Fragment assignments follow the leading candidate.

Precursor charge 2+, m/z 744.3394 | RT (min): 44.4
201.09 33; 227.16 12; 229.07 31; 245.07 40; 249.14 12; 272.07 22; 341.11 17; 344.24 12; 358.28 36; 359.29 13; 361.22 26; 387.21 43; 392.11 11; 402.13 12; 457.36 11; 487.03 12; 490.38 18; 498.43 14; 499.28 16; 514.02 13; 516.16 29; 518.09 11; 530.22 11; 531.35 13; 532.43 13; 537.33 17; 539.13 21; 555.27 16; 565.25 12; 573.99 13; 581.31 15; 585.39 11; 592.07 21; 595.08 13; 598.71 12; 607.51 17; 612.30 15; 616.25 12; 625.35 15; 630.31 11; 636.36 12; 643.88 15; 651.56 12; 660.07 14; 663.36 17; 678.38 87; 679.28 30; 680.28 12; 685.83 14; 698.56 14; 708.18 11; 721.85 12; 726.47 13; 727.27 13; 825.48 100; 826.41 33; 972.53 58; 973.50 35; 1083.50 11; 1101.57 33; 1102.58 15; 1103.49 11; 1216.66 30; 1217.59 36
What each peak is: 361.22 y3 +TLK, 490.38 y4 +E, 678.38 y6 +GM, 825.48 y7 +F, 972.53 y8 +F, 487.03 y8²⁺, 1101.57 y9 +E, 1216.66 y10 +D, 272.07 b2 +[Carbamyl]-DI, 387.21 b3 +D, 516.16 b4 +E, 663.36 b5 +F, 344.24 y3-NH3, 679.28 y6 13C, 826.41 y7 13C, 973.50 y8 13C, 1102.58 y9 13C
Candidate: [Carbamyl]-DIDEFFGMETLK
Confidence: 85%
Other possibilities: none
Elemental formula: C66H98N14O23S; Error: -0.5 ppm; Cleavages seen: 7 of 11; Order taken from the database: D1-I2, G7-M8, T10-K12

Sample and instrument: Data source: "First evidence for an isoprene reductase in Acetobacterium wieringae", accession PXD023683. Conditions of this sample: organism: enrichment culture (Acetobacterium wieringae and Comamonas sp.); material: cells; medium: H2/bicarbonate minimal medium; treatment: no isoprene; time: 10 days. The sample was digested using trypsin. Precursors were fragmented using HCD; instrument: Orbitrap Fusion Lumos. MS2 resolution: low (0.5 m/z tolerance).